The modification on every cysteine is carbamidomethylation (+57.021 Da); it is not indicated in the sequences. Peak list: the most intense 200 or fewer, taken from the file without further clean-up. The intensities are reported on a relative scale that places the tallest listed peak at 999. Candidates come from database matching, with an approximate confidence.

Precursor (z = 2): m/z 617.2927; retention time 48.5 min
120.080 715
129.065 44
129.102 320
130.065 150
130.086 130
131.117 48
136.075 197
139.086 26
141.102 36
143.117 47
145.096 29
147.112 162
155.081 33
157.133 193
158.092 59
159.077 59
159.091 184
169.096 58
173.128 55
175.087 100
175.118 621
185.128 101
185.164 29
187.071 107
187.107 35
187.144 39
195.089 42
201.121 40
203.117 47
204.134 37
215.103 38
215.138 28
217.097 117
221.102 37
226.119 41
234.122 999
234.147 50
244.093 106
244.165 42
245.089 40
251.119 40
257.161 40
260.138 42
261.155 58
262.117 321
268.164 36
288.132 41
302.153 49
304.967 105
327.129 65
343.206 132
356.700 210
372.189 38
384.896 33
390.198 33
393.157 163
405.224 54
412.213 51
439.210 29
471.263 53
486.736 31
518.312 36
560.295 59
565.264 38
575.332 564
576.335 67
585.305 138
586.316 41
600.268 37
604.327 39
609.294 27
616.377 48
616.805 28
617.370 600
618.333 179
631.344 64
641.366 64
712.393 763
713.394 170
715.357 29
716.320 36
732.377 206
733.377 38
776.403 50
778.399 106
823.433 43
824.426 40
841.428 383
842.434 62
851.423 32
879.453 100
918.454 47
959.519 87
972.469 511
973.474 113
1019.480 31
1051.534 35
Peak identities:
| m/z | ion |
|---|---|
| 120.08 | Imm-F |
| 158.09 | y1-17 |
| 175.12 | y1 |
| 234.12 | a2 |
| 245.09 | b2-17 |
| 257.16 | y2-17 |
| 262.12 | b2 |
| 302.15 | int GLM |
| 356.70 | y6^2 |
| 393.16 | b3 |
| 405.22 | y3 |
| 412.21 | y7-18^2 |
| 439.21 | int HGLM |
| 486.74 | y8^2 |
| 518.31 | y4 |
| 575.33 | y5 |
| 576.34 | y5 isotope |
| 712.39 | y6 |
| 713.39 | y6 isotope |
| 823.43 | y7-18 |
| 841.43 | y7 |
| 842.43 | y7 isotope |
| 972.47 | y8 |
| 973.47 | y8 isotope |
Candidate sequences:
1. NFMEHGLMVR (prob. 99%)
Molecular formula: C53H84N16O14S2; Monoisotopic mass: 1232.5794 Da; Precursor error: -7.0 ppm; Bonds covered: 7 of 9; Observed mass: 1232.571 Da

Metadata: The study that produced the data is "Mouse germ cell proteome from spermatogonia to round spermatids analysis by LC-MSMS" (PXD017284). Sampled organism(s): Mus musculus. Sample conditions: material: male germ cells; fraction: fraction 3. Cleavage enzyme: trypsin. Acquisition details: instrument Q Exactive HF, fragmentation HCD.